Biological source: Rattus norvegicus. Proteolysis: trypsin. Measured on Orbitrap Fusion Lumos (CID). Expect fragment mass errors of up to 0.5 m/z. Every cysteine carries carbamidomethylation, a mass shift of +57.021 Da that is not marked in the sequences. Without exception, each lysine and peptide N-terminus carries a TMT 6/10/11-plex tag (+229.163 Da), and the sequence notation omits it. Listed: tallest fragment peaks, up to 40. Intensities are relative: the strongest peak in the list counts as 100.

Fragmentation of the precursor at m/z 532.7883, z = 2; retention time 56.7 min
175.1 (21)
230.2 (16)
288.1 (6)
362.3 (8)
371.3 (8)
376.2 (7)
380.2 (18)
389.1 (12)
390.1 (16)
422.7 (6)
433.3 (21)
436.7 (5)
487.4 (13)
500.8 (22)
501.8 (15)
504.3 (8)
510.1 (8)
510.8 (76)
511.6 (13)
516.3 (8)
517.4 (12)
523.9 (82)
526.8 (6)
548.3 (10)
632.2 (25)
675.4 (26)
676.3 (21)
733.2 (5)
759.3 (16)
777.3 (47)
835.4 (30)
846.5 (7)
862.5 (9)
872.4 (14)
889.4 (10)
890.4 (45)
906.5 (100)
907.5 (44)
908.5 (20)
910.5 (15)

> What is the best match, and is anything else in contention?
CGTQTIR (0.98)

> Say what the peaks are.
prec-H2O 2+ (523.9) | b5 (777.3) | b6 (890.4) | y6 (675.4) | b4 (676.3) | y1 (175.1) | b5-H2O (759.3) | b1 (390.1) | b6-H2O (872.4) | y4 (517.4) | y3 (389.1) | b3 (548.3) | a6 (862.5) | y3-H2O (371.3) | a1 (362.3) | y2 (288.1)

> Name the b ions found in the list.
b1, b3, b4, b5 and b6.

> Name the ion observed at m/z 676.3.
The ion at m/z 676.3 is b4, corresponding to the first 4 residues (CGTQ), charge 1+.

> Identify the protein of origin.
Cytochrome P450 2B3 (Cyp2b3, P13107), residues 79 to 85; the same sequence is also encoded elsewhere (other genes: 1).

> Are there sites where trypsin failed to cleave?
Missed sites: 0.